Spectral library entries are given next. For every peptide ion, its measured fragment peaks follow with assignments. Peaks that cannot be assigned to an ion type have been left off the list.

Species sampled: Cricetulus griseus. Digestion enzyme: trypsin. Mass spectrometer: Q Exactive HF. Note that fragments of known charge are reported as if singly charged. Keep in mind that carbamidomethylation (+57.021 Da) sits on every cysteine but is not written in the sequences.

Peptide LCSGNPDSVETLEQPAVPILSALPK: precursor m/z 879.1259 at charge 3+
169.097	313	internal PA
183.149	119	internal PI-CO
187.144	75	internal TL-CO
211.144	104	internal PI
213.087	100	internal PD
215.139	94	internal TL
226.155	46	y2-H2O
240.098	126	internal EQ-H2O
243.133	94	internal LE
244.165	175	y2
258.107	105	internal EQ
268.166	151	internal PAV
274.122	119	b2
324.228	120	internal PIL
353.179	59	internal LEQ-H2O
357.250	63	y3
371.189	89	internal LEQ
419.133	58	internal CSGN
482.297	265	internal PILSA
515.192	82	b5-NH3
515.319	85	y5
528.230	84	internal PDSVE
532.218	186	b5
591.388	51	internal PAVPIL
595.382	336	internal PILSAL
611.265	102	b6-H2O
628.403	116	y6
629.280	67	internal PDSVET
744.297	56	b7
813.319	87	b8-H2O
831.327	86	b8
838.541	999	y8
912.391	49	b9-H2O
930.397	125	b9
937.613	95	y9
1008.652	65	y10
1059.435	72	b10
1105.699	766	y11
1142.476	184	b11-H2O
1160.489	79	b11
1215.748	61	y12-H2O
1216.740	99	y12-NH3
Probability correct: 99%

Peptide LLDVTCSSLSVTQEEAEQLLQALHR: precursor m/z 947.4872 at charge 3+
175.119	332	y1
187.107	253	internal SV
199.180	635	a2
201.123	151	internal VT
215.102	140	internal DV
227.175	465	b2
229.118	93	internal LD
230.115	88	internal TQ
262.086	100	internal TC
270.144	96	internal SSL-H2O
288.156	83	internal SSL
298.140	120	internal DVT-H2O
312.179	365	y2
316.149	116	internal DVT
342.202	999	b3
425.263	219	y3
496.299	450	y4
542.314	76	b5
624.358	498	y5
737.440	447	y6
833.428	109	y14^2
850.527	363	y7
978.582	271	y8
1107.617	266	y9
1178.665	481	y10
1200.583	167	y21^2
1307.698	525	y11
1436.743	271	y12
1564.809	232	y13
1648.827	77	y14-NH3
1665.850	805	y14
1764.908	87	y15
1851.946	268	y16
2052.060	134	y18
2139.096	128	y19
Probability correct: 99%

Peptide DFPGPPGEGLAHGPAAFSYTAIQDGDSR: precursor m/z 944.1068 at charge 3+
155.081	266	internal PG
175.119	84	y1
235.107	392	a2
252.134	101	internal PGP
262.150	999	y2
263.104	94	b2
381.176	101	internal PPGE
434.199	499	y4
535.252	85	internal PGPPGE
549.224	149	y5
660.257	99	y6-NH3
677.281	326	y6
790.369	455	y7
861.406	500	y8
962.452	509	y9
1125.515	305	y10
1159.052	164	y23^2
1207.579	88	y24^2
1212.547	489	y11
1359.617	325	y12
1430.652	155	y13
1598.745	220	y15
1655.764	361	y16
1792.825	170	y17
2033.967	94	y20
2220.032	128	y22
2299.063	77	y23-H2O
2414.142	118	y24
2471.155	280	y25
2568.209	153	y26
Probability correct: 99%

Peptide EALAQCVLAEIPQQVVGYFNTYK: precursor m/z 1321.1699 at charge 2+
185.128	52	internal AL
200.102	63	internal AQ
201.087	60	b2
226.118	81	internal PQ
232.112	40	internal CV-CO
260.106	68	internal CV
284.197	37	internal VLA
289.095	36	internal QC
296.162	151	b3-H2O
310.176	51	y2
313.188	47	internal LAQ
314.170	118	b3
354.175	126	internal PQQ
360.132	40	internal AQC
367.197	108	b4-H2O
373.187	50	internal CVL
385.208	39	b4
411.224	69	y3
444.229	41	internal CVLA
453.244	122	internal PQQV
495.257	99	b5-H2O
525.266	81	y4
552.316	80	internal PQQVV
655.289	148	b6-H2O
672.335	190	y5
754.355	39	b7-H2O
772.376	99	b7
835.400	74	y6
868.431	46	b8-NH3
885.447	75	b8
892.415	420	y7
956.493	66	b9
991.488	224	y8
1085.529	75	b10
1090.544	45	y9
1201.582	54	y10-NH3
1425.709	51	y12-H2O
1426.691	117	y12-NH3
1443.725	999	y12
1556.798	207	y13
1685.831	96	y14
1756.869	135	y15
1869.961	54	y16
Probability correct: 99%